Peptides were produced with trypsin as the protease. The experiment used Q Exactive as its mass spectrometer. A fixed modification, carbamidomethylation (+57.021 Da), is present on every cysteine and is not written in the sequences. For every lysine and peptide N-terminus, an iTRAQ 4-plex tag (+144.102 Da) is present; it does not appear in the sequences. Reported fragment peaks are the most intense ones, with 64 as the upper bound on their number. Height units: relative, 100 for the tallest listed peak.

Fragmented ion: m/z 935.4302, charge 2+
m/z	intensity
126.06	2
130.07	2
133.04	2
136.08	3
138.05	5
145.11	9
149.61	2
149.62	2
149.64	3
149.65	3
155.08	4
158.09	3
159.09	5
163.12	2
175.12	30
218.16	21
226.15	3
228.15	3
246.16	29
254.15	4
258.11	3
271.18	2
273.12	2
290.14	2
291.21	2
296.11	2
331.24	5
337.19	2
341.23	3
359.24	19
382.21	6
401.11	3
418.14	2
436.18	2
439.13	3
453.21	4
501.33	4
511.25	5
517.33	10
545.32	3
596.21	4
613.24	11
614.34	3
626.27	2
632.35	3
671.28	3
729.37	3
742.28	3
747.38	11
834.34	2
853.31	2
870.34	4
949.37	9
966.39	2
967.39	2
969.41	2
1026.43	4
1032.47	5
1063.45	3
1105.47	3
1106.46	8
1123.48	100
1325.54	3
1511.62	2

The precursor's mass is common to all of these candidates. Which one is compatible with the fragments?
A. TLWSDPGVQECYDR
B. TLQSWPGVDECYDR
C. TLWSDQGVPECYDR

Answer A: TLWSDPGVQECYDR. Matches (b and y ions) = 16 for A, 8 for B and 13 for C.

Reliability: confident
Identified fragments: 133.04 is imm(C(cam)) | 136.08 is imm(Y) | 145.11 is cleaved tag | 155.08 is int. PG | 158.09 is y1-NH3 | 159.09 is imm(W) | 175.12 is y1 | 218.16 is a1 | 246.16 is b1 | 254.15 is int. PGV | 258.11 is int. QE | 273.12 is y2-NH3 | 290.14 is y2 | 331.24 is a2 | 341.23 is b2-H2O | 359.24 is b2 | 382.21 is int. PGVQ | 418.14 is int. QEC | 436.18 is y3-NH3 | 439.13 is int. CYD | 453.21 is y3 | 511.25 is int. PGVQE | 517.33 is a3 | 545.32 is b3 | 596.21 is y4-NH3 | 613.24 is y4 | 614.34 is b4-H2O | 632.35 is b4 | 671.28 is int. PGVQEC | 729.37 is b5-H2O | 742.28 is y5 | 747.38 is b5 | 853.31 is y6-NH3 | 870.34 is y6 | 969.41 is y7 | 1026.43 is y8 | 1105.47 is y9-H2O | 1106.46 is y9-NH3 | 1123.48 is y9 | 1325.54 is y11 | 1511.62 is y12